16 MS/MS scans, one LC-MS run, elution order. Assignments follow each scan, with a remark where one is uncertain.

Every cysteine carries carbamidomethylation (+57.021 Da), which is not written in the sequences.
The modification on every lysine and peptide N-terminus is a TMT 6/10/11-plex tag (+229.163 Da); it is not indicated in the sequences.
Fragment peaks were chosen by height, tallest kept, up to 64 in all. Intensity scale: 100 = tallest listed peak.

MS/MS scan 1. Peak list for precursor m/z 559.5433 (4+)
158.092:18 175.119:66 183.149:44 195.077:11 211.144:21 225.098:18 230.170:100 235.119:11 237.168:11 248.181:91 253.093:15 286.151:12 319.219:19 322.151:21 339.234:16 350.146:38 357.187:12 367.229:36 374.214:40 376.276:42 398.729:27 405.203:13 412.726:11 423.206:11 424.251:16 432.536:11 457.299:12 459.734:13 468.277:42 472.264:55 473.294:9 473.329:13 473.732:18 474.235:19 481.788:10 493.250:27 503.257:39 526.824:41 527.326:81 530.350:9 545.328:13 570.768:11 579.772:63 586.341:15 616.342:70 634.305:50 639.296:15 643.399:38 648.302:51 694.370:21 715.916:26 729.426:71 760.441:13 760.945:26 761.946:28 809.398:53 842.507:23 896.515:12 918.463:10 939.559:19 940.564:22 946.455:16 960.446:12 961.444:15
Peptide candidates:
1) HTPEDHPDHPLLLEAQR via the M+1 peak [secure, 99%]
Fragment ions:
m/z 175.119: y1+
m/z 374.214: y3+
m/z 503.257: y4+
m/z 616.342: y5+
m/z 729.426: y6+
m/z 842.507: y7+
m/z 939.559: y8+
m/z 367.229: b1+
m/z 468.277: b2+
m/z 694.370: b4+
m/z 809.398: b5+
m/z 405.203: b5++
m/z 946.455: b6+
m/z 473.732: b6++
m/z 579.772: b8++
m/z 648.302: b9++
m/z 432.536: b9+++
m/z 158.092: y1-NH3+
m/z 286.151: y2-NH3+
m/z 357.187: y3-NH3+
m/z 570.768: b8-H2O++
m/z 639.296: b9-H2O++
m/z 339.234: a1+
m/z 918.463: a6+
m/z 183.149: internal-PL-CO
m/z 211.144: internal-PL
m/z 225.098: internal-DH-CO
m/z 235.119: internal-HP
m/z 253.093: internal-DH
m/z 350.146: internal-DHP
m/z 230.170: intact tag
m/z 474.235: b6++ isotope
m/z 940.564: y8+ isotope

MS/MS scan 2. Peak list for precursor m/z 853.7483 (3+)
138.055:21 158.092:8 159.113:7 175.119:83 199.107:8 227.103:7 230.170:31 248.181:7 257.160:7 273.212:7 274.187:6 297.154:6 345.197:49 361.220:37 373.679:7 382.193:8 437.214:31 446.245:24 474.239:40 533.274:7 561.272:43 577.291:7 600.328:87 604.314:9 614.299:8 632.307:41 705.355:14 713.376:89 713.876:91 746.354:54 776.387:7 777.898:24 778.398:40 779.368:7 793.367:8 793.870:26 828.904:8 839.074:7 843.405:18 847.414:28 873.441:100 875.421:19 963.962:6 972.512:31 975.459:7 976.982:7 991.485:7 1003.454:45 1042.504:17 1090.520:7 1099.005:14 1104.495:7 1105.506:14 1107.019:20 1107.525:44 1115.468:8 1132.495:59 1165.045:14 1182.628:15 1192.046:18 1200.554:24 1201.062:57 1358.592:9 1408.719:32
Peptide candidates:
1) DESANQEEPEARVPAQSESVR via the M+2 peak [secure, 99%]
Fragment ions:
m/z 175.119: y1+
m/z 274.187: y2+
m/z 361.220: y3+
m/z 577.291: y5+
m/z 705.355: y6+
m/z 776.387: y7+
m/z 873.441: y8+
m/z 972.512: y9+
m/z 600.328: y11++
m/z 713.376: y13++
m/z 777.898: y14++
m/z 1042.504: y19++
m/z 1107.019: y20++
m/z 345.197: b1+
m/z 474.239: b2+
m/z 561.272: b3+
m/z 632.307: b4+
m/z 746.354: b5+
m/z 1003.454: b7+
m/z 1132.495: b8+
m/z 1358.592: b10+
m/z 793.367: b12++
m/z 1099.005: b18++
m/z 158.092: y1-NH3+
m/z 257.160: y2-NH3+
m/z 1182.628: y11-NH3+
m/z 1408.719: y13-NH3+
m/z 614.299: b4-H2O+
m/z 1115.468: b8-NH3+
m/z 446.245: a2+
m/z 533.274: a3+
m/z 604.314: a4+
m/z 975.459: a7+
m/z 1104.495: a8+
m/z 847.414: precursor-NH3+++
m/z 199.107: internal-EP-CO
m/z 227.103: internal-EP
m/z 297.154: internal-PAQ
m/z 230.170: intact tag
m/z 713.876: y13++ isotope
m/z 778.398: y14++ isotope
m/z 793.870: b12++ isotope
m/z 1105.506: a8+ isotope
m/z 1107.525: y20++ isotope

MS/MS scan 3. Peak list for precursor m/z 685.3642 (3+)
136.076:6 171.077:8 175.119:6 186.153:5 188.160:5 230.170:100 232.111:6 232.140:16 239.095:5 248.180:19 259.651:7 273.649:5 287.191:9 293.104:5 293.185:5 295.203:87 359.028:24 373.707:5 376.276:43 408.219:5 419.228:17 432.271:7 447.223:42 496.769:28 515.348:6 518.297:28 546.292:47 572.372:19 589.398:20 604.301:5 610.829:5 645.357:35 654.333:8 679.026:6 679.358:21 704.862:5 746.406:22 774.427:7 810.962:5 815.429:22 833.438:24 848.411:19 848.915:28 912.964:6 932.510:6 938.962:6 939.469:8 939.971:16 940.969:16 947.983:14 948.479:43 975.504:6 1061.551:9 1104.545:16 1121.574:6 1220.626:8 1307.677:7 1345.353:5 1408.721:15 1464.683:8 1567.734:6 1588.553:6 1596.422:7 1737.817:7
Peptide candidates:
1) GCVVTSVESNSN(deam)GRK via the M+1 peak [probable, 90%]
Fragment ions:
m/z 376.276: y1+
m/z 589.398: y3+
m/z 295.203: y3++
m/z 496.769: y7++
m/z 1121.574: y8+
m/z 610.829: y9++
m/z 1307.677: y10+
m/z 1408.721: y11+
m/z 704.862: y11++
m/z 287.191: b1+
m/z 447.223: b2+
m/z 546.292: b3+
m/z 645.357: b4+
m/z 746.406: b5+
m/z 833.438: b6+
m/z 932.510: b7+
m/z 1061.551: b8+
m/z 1464.683: b12+
m/z 515.348: y2-NH3+
m/z 572.372: y3-NH3+
m/z 774.427: y5-NH3+
m/z 975.504: y7-NH3+
m/z 1104.545: y8-NH3+
m/z 815.429: b6-H2O+
m/z 419.228: a2+
m/z 518.297: a3+
m/z 679.026: precursor-H2O+++
m/z 679.358: precursor-NH3+++
m/z 230.170: intact tag

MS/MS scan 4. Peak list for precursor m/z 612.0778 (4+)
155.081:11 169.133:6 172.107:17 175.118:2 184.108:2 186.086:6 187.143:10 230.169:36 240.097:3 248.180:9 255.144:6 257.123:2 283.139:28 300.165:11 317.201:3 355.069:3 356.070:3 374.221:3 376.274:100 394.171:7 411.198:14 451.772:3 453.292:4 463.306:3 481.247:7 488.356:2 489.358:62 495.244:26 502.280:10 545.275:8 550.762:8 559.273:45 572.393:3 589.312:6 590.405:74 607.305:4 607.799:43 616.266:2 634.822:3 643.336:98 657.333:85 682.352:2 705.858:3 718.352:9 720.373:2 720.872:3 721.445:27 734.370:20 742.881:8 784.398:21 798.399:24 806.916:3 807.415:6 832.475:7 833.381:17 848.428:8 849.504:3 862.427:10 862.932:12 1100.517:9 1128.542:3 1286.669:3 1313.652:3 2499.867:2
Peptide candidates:
1) SGQSEDRQPVPGQQMTLK via the M+1 peak [secure, 99%]
Fragment ions:
m/z 376.274: y1+
m/z 489.358: y2+
m/z 590.405: y3+
m/z 721.445: y4+
m/z 849.504: y5+
m/z 317.201: b1+
m/z 374.221: b2+
m/z 502.280: b3+
m/z 589.312: b4+
m/z 718.352: b5+
m/z 833.381: b6+
m/z 495.244: b7++
m/z 559.273: b8++
m/z 607.799: b9++
m/z 1313.652: b10+
m/z 657.333: b10++
m/z 705.858: b11++
m/z 734.370: b12++
m/z 798.399: b13++
m/z 862.427: b14++
m/z 572.393: y3-H2O+
m/z 832.475: y5-NH3+
m/z 1100.517: b8-NH3+
m/z 550.762: b8-NH3++
m/z 155.081: internal-PG
m/z 186.086: internal-GQ
m/z 257.123: internal-QQ
m/z 283.139: internal-PGQ
m/z 411.198: internal-PGQQ
m/z 230.169: intact tag
m/z 862.932: b14++ isotope

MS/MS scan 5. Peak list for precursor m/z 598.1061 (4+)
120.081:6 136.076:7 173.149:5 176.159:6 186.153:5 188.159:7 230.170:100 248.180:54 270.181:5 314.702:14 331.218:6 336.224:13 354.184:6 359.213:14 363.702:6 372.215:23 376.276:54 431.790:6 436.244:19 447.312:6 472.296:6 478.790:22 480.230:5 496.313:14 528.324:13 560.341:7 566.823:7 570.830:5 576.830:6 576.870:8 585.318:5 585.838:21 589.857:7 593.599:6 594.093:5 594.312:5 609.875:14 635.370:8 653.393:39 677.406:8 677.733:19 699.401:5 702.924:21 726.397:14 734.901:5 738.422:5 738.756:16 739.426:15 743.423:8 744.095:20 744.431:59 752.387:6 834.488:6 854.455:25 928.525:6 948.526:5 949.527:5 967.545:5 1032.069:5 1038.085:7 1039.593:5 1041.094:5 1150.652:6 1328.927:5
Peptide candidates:
1) ELRDQIVSVQEEKK via the M+1 peak [secure, 99%]
Fragment ions:
m/z 376.276: y1+
m/z 431.790: y3++
m/z 496.313: y4++
m/z 560.341: y5++
m/z 609.875: y6++
m/z 653.393: y7++
m/z 702.924: y8++
m/z 677.406: y13+++
m/z 359.213: b1+
m/z 472.296: b2+
m/z 314.702: b3++
m/z 743.423: b4+
m/z 372.215: b4++
m/z 436.244: b5++
m/z 585.838: b8++
m/z 635.370: b9++
m/z 699.401: b10++
m/z 726.397: b4-NH3+
m/z 363.702: b4-NH3++
m/z 854.455: b5-NH3+
m/z 967.545: b6-NH3+
m/z 576.830: b8-H2O++
m/z 331.218: a1+
m/z 593.599: precursor-NH3++++
m/z 230.170: intact tag
m/z 744.431: b4+ isotope

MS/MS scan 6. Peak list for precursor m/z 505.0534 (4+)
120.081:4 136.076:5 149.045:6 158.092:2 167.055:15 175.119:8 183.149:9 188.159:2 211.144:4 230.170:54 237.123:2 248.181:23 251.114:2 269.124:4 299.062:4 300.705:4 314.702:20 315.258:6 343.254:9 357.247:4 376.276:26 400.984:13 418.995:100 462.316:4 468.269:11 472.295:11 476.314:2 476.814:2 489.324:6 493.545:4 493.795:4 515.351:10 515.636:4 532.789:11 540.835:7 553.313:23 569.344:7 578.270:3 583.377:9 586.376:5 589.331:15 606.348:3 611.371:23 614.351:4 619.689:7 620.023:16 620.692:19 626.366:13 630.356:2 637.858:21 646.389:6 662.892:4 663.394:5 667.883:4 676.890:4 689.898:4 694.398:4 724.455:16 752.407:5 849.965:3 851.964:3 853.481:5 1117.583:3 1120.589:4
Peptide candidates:
1) IERLPLEGNTMRK via the M+2 peak [secure, 99%]
Fragment ions:
m/z 376.276: y1+
m/z 468.269: y6++
m/z 532.789: y7++
m/z 589.331: y8++
m/z 637.858: y9++
m/z 694.398: y10++
m/z 343.254: b1+
m/z 472.295: b2+
m/z 314.702: b3++
m/z 476.314: b6++
m/z 540.835: b7++
m/z 569.344: b8++
m/z 626.366: b9++
m/z 676.890: b10++
m/z 515.351: y2-NH3+
m/z 646.389: y3-NH3+
m/z 611.371: b3-NH3+
m/z 724.455: b4-NH3+
m/z 667.883: b10-H2O++
m/z 315.258: a1+
m/z 230.170: intact tag
m/z 476.814: b6++ isotope

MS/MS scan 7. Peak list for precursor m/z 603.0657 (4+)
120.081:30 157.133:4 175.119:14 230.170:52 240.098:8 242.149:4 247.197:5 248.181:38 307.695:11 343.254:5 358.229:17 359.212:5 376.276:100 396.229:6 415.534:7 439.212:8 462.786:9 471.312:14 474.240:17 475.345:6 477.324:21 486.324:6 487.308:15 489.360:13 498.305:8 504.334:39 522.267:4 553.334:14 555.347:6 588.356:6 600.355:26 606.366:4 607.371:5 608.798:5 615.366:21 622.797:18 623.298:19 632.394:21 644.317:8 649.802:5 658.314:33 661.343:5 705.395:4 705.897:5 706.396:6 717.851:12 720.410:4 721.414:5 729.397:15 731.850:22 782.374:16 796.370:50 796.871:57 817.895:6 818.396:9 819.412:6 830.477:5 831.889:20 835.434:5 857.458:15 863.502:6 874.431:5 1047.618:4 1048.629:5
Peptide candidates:
1) EDGGFRHSEAFEALQQK via the M+2 peak [secure, 99%]
Fragment ions:
m/z 376.276: y1+
m/z 504.334: y2+
m/z 632.394: y3+
m/z 359.212: b1+
m/z 474.240: b2+
m/z 622.797: b9++
m/z 415.534: b9+++
m/z 658.314: b10++
m/z 439.212: b10+++
m/z 731.850: b11++
m/z 796.370: b12++
m/z 831.889: b13++
m/z 486.324: y2-H2O+
m/z 487.308: y2-NH3+
m/z 615.366: y3-NH3+
m/z 874.431: b6-NH3+
m/z 649.802: b10-NH3++
m/z 242.149: internal-LQ
m/z 120.081: immonium F
m/z 230.170: intact tag
m/z 623.298: b9++ isotope
m/z 796.871: b12++ isotope

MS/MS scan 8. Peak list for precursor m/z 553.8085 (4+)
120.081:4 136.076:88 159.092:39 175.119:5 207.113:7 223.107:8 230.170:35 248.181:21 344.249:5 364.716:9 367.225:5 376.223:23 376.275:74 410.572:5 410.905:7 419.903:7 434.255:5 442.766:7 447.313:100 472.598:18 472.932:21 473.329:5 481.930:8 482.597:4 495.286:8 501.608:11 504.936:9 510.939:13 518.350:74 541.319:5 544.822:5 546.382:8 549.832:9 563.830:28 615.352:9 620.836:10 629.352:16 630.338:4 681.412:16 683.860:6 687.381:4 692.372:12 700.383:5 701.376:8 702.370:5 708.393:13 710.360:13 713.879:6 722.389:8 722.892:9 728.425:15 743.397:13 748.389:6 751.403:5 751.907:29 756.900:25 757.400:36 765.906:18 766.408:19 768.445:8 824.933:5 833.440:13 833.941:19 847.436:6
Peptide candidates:
1) RLNDRIEMWSYAAK via the M+1 peak [secure, 99%]
Fragment ions:
m/z 376.275: y1+
m/z 447.313: y2+
m/z 518.350: y3+
m/z 681.412: y4+
m/z 768.445: y5+
m/z 728.425: b4+
m/z 364.716: b4++
m/z 442.766: b5++
m/z 563.830: b7++
m/z 376.223: b7+++
m/z 629.352: b8++
m/z 419.903: b8+++
m/z 722.389: b9++
m/z 481.930: b9+++
m/z 765.906: b10++
m/z 510.939: b10+++
m/z 847.436: b11++
m/z 434.255: b5-NH3++
m/z 620.836: b8-NH3++
m/z 713.879: b9-NH3++
m/z 756.900: b10-H2O++
m/z 757.400: b10-NH3++
m/z 136.076: immonium Y
m/z 159.092: immonium W
m/z 230.170: intact tag
m/z 722.892: b9++ isotope
m/z 766.408: b10++ isotope

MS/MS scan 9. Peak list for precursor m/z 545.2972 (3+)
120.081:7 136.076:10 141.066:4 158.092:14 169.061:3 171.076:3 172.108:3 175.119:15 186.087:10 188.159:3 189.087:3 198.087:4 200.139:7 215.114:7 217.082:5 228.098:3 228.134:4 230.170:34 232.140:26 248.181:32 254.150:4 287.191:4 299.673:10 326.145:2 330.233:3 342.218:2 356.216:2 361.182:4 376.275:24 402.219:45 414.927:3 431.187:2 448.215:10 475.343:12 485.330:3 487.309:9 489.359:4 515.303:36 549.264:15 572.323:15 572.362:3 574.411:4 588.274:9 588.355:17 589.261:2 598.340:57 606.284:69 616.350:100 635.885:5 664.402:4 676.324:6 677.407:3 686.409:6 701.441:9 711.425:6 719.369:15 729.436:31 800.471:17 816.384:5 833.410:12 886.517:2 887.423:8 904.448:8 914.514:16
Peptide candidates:
1) GDLTIANLGTSEGR via the M+1 peak [secure, 99%]
Fragment ions:
m/z 175.119: y1+
m/z 232.140: y2+
m/z 361.182: y3+
m/z 448.215: y4+
m/z 549.264: y5+
m/z 606.284: y6+
m/z 719.369: y7+
m/z 833.410: y8+
m/z 904.448: y9+
m/z 287.191: b1+
m/z 402.219: b2+
m/z 515.303: b3+
m/z 616.350: b4+
m/z 729.436: b5+
m/z 800.471: b6+
m/z 914.514: b7+
m/z 158.092: y1-NH3+
m/z 215.114: y2-NH3+
m/z 431.187: y4-NH3+
m/z 588.274: y6-H2O+
m/z 589.261: y6-NH3+
m/z 816.384: y8-NH3+
m/z 887.423: y9-NH3+
m/z 598.340: b4-H2O+
m/z 711.425: b5-H2O+
m/z 487.309: a3+
m/z 588.355: a4+
m/z 701.441: a5+
m/z 886.517: a7+
m/z 171.076: internal-TS-H2O
m/z 186.087: internal-AN
m/z 189.087: internal-TS
m/z 200.139: internal-NL-CO
m/z 217.082: internal-SE
m/z 228.134: internal-NL
m/z 230.170: intact tag

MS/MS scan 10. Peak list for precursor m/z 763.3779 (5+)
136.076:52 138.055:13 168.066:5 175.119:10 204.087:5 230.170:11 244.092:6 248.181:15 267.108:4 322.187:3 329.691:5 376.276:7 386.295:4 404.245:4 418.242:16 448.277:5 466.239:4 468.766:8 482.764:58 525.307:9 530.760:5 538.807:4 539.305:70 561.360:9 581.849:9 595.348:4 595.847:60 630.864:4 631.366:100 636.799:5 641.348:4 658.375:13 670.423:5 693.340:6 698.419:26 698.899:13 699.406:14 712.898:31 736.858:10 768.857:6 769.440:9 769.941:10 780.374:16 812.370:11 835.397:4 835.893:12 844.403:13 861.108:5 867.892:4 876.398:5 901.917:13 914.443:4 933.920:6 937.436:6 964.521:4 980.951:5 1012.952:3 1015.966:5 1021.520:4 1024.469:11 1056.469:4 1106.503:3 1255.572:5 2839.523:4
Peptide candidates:
1) AFIHHELLAYLYSSADQSSLM(ox)EESADQAQRR via the M+1 peak [secure, 99%]
Fragment ions:
m/z 175.119: y1+
m/z 658.375: y5+
m/z 329.691: y5++
m/z 466.239: y8++
m/z 530.760: y9++
m/z 768.857: y13++
m/z 812.370: y14++
m/z 876.398: y15++
m/z 933.920: y16++
m/z 1012.952: y18++
m/z 1056.469: y19++
m/z 448.277: b2+
m/z 561.360: b3+
m/z 698.419: b4+
m/z 418.242: b5++
m/z 964.521: b6+
m/z 482.764: b6++
m/z 539.305: b7++
m/z 595.847: b8++
m/z 631.366: b9++
m/z 712.898: b10++
m/z 769.440: b11++
m/z 641.348: y5-NH3+
m/z 914.443: y8-NH3+
m/z 736.858: y13-CH4SO++
m/z 780.374: y14-CH4SO++
m/z 844.403: y15-CH4SO++
m/z 867.892: y15-NH3++
m/z 901.917: y16-CH4SO++
m/z 980.951: y18-CH4SO++
m/z 1024.469: y19-CH4SO++
m/z 670.423: a4+
m/z 244.092: internal-DQ
m/z 267.108: internal-HE
m/z 136.076: immonium Y
m/z 230.170: intact tag
m/z 769.941: b11++ isotope

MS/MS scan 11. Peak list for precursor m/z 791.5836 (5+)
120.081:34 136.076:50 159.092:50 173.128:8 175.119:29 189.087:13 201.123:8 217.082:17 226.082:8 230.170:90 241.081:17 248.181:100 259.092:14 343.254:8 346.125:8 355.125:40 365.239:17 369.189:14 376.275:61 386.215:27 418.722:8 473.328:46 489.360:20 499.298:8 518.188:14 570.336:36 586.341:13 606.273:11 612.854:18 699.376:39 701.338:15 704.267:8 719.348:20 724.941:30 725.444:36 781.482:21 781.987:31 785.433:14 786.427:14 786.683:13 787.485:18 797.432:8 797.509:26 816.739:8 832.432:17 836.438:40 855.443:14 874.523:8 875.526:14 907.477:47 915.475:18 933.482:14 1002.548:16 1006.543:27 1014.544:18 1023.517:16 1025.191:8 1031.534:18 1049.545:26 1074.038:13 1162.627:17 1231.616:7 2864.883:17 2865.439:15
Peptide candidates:
1) YFAHSILTVSEEEWN(deam)TGETYTCVVAHEALPNR [uncertain, 55%]
2) YFAHSILTVSEEEWNTGETYTCVVAHEALPNR via the M+1 peak [outside chance, 35%]
Deamidation and a 13C precursor both add about 1 Da.
Fragment ions (best match):
m/z 175.119: y1+
m/z 386.215: y3+
m/z 499.298: y4+
m/z 570.336: y5+
m/z 699.376: y6+
m/z 836.438: y7+
m/z 418.722: y7++
m/z 907.477: y8+
m/z 1006.543: y9+
m/z 369.189: y3-NH3+
m/z 365.239: a1+
m/z 346.125: internal-SEE
m/z 120.081: immonium F
m/z 136.076: immonium Y
m/z 159.092: immonium W
m/z 230.170: intact tag

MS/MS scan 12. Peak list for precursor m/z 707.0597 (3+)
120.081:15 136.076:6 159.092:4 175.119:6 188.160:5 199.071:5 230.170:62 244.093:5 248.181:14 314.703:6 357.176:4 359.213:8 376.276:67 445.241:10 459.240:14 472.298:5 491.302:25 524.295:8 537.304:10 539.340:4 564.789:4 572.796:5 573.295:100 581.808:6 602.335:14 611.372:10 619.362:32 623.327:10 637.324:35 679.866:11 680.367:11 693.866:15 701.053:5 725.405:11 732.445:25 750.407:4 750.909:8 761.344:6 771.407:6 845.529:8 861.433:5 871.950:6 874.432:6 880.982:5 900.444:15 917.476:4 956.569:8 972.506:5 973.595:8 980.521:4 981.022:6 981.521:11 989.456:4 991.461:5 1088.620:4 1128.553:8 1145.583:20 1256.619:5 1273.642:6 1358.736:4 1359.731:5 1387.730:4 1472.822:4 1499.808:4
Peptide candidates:
1) ELRCELDQLLQDK via the M+1 peak [secure, 99%]
Fragment ions:
m/z 376.276: y1+
m/z 491.302: y2+
m/z 619.362: y3+
m/z 732.445: y4+
m/z 845.529: y5+
m/z 973.595: y6+
m/z 1088.620: y7+
m/z 359.213: b1+
m/z 472.298: b2+
m/z 314.703: b3++
m/z 917.476: b5+
m/z 459.240: b5++
m/z 1145.583: b7+
m/z 573.295: b7++
m/z 1273.642: b8+
m/z 637.324: b8++
m/z 693.866: b9++
m/z 1499.808: b10+
m/z 750.407: b10++
m/z 871.950: b12++
m/z 602.335: y3-NH3+
m/z 956.569: y6-NH3+
m/z 611.372: b3-NH3+
m/z 771.407: b4-NH3+
m/z 900.444: b5-NH3+
m/z 1128.553: b7-NH3+
m/z 1256.619: b8-NH3+
m/z 701.053: precursor-NH3+++
m/z 244.093: internal-DQ
m/z 357.176: internal-LDQ
m/z 230.170: intact tag
m/z 750.909: b10++ isotope

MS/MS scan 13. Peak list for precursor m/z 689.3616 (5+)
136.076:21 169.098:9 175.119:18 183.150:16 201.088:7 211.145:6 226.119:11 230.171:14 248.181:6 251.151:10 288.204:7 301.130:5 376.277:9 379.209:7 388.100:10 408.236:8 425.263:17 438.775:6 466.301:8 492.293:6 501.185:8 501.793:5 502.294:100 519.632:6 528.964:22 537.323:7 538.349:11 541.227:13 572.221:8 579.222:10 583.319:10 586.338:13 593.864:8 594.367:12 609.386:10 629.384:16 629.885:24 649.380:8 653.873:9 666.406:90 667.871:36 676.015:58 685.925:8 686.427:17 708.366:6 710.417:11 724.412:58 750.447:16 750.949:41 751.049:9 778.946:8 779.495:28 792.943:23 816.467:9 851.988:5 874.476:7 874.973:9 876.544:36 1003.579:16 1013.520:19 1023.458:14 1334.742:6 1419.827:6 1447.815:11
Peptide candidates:
1) FILREDPAYLHYYDPAGAEDPLGAIHLR via the M+1 peak [secure, 99%]
Fragment ions:
m/z 175.119: y1+
m/z 288.204: y2+
m/z 425.263: y3+
m/z 538.349: y4+
m/z 609.386: y5+
m/z 666.406: y6+
m/z 779.495: y7+
m/z 876.544: y8+
m/z 438.775: y8++
m/z 1003.579: b6+
m/z 502.294: b6++
m/z 586.338: b8++
m/z 1334.742: b9+
m/z 667.871: b9++
m/z 1447.815: b10+
m/z 724.412: b10++
m/z 792.943: b11++
m/z 528.964: b11+++
m/z 874.476: b12++
m/z 583.319: b12+++
m/z 1013.520: b14++
m/z 676.015: b14+++
m/z 708.366: b15+++
m/z 751.049: b17+++
m/z 408.236: y3-NH3+
m/z 649.380: y6-NH3+
m/z 1419.827: a10+
m/z 169.098: internal-PA
m/z 183.150: internal-PL-CO
m/z 201.088: internal-AE
m/z 211.145: internal-PL
m/z 226.119: internal-PAG
m/z 251.151: internal-LH
m/z 301.130: internal-HY
m/z 379.209: internal-GAIH
m/z 541.227: internal-PAGAED
m/z 579.222: internal-HYYD
m/z 136.076: immonium Y
m/z 230.171: intact tag
m/z 874.973: b12++ isotope

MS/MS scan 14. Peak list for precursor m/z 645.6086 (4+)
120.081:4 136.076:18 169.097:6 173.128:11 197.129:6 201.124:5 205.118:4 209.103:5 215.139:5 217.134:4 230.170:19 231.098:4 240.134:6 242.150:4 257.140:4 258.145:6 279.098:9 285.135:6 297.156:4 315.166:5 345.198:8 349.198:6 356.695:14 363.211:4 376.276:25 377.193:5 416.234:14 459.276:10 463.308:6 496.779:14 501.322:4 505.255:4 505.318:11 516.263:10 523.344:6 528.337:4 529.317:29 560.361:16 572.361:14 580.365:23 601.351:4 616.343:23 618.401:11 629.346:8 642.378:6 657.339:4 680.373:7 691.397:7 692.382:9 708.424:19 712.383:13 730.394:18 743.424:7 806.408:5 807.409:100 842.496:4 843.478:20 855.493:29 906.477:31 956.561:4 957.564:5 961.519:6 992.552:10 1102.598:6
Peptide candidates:
1) DALYDVITVGAPAAHFQGFK via the M+1 peak [secure, 99%]
Fragment ions:
m/z 376.276: y1+
m/z 523.344: y2+
m/z 580.365: y3+
m/z 708.424: y4+
m/z 855.493: y5+
m/z 992.552: y6+
m/z 496.779: y6++
m/z 616.343: y9++
m/z 680.373: y11++
m/z 345.198: b1+
m/z 416.234: b2+
m/z 529.317: b3+
m/z 692.382: b4+
m/z 807.409: b5+
m/z 906.477: b6+
m/z 691.397: y4-NH3+
m/z 1102.598: b8-H2O+
m/z 501.322: a3+
m/z 169.097: internal-AP
m/z 173.128: internal-TV-CO
m/z 197.129: internal-IT-H2O
m/z 201.124: internal-TV
m/z 209.103: internal-AH
m/z 215.139: internal-IT
m/z 240.134: internal-APA
m/z 257.140: internal-HF-CO
m/z 258.145: internal-TVG
m/z 279.098: internal-YD
m/z 285.135: internal-HF
m/z 297.156: internal-GAPA
m/z 377.193: internal-PAAH
m/z 120.081: immonium F
m/z 136.076: immonium Y
m/z 230.170: intact tag

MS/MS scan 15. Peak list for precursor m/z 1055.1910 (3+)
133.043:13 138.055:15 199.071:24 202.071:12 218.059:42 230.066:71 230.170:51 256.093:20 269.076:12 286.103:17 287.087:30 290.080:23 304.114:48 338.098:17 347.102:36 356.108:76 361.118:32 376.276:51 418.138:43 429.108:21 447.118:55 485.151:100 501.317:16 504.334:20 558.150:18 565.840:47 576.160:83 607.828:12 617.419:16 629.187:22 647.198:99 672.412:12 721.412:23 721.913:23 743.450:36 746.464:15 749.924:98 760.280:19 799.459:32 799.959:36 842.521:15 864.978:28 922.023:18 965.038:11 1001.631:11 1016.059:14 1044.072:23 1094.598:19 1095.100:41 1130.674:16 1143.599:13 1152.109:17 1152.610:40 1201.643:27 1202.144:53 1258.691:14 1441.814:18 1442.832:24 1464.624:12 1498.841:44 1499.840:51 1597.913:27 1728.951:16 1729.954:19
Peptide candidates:
1) EVTLAVENELQGSVTEYEFSQEEFR via the M+1 peak [uncertain, 60%]
2) VAFRGSDEIFCRVYM(ox)PDHSYVTIR [outside chance, 5%]
The evidence is split between these peptides.
Fragment ions (best match):
m/z 1464.624: y11+
m/z 672.412: b4+
m/z 743.450: b5+
m/z 842.521: b6+
m/z 230.170: intact tag

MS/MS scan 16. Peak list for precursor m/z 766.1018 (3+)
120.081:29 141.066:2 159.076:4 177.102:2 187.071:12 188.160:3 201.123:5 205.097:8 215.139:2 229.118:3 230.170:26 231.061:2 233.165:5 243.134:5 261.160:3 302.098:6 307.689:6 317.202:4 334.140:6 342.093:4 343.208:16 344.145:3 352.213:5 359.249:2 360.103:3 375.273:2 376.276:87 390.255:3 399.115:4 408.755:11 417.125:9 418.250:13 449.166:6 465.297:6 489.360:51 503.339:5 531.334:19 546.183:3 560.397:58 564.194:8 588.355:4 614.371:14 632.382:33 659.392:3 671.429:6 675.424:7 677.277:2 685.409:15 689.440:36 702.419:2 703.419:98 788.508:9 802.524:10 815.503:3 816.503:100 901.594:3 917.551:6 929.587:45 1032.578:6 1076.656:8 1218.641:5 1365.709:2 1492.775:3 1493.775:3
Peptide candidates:
1) STITALLFGEDDLEALK via the M+2 peak [secure, 99%]
Fragment ions:
m/z 376.276: y1+
m/z 489.360: y2+
m/z 560.397: y3+
m/z 689.440: y4+
m/z 802.524: y5+
m/z 917.551: y6+
m/z 1032.578: y7+
m/z 1218.641: y9+
m/z 1365.709: y10+
m/z 317.202: b1+
m/z 418.250: b2+
m/z 531.334: b3+
m/z 632.382: b4+
m/z 703.419: b5+
m/z 816.503: b6+
m/z 929.587: b7+
m/z 1076.656: b8+
m/z 1492.775: b12+
m/z 359.249: y1-NH3+
m/z 671.429: y4-H2O+
m/z 614.371: b4-H2O+
m/z 685.409: b5-H2O+
m/z 390.255: a2+
m/z 503.339: a3+
m/z 675.424: a5+
m/z 788.508: a6+
m/z 901.594: a7+
m/z 159.076: internal-GE-CO
m/z 177.102: internal-FG-CO
m/z 187.071: internal-GE
m/z 201.123: internal-DL-CO
m/z 205.097: internal-FG
m/z 215.139: internal-TI
m/z 229.118: internal-DL
m/z 231.061: internal-DD
m/z 233.165: internal-LF-CO
m/z 243.134: internal-LE
m/z 261.160: internal-LF
m/z 302.098: internal-GED
m/z 334.140: internal-FGE
m/z 342.093: internal-EDD-H2O
m/z 344.145: internal-DDL
m/z 360.103: internal-EDD
m/z 417.125: internal-GEDD
m/z 449.166: internal-FGED
m/z 120.081: immonium F
m/z 230.170: intact tag
m/z 1493.775: b12+ isotope

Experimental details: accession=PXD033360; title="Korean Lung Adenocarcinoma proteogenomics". organism=Homo sapiens. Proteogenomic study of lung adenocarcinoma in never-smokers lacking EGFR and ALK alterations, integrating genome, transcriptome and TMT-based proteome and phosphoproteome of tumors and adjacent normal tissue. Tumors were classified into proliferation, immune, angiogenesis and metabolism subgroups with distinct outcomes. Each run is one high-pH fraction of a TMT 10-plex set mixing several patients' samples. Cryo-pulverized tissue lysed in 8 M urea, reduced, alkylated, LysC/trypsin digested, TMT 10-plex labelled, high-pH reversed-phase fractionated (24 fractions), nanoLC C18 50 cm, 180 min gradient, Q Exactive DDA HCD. Conditions of this sample: material: lung tissue; clinical group: never-smoker lung adenocarcinoma without EGFR or ALK alteration; extract: tryptic peptides, high-pH reversed-phase fraction, global proteome; fraction: 12. The proteins underwent trypsin digestion. For these measurements the instrument was Q Exactive and fragmentation was done by HCD.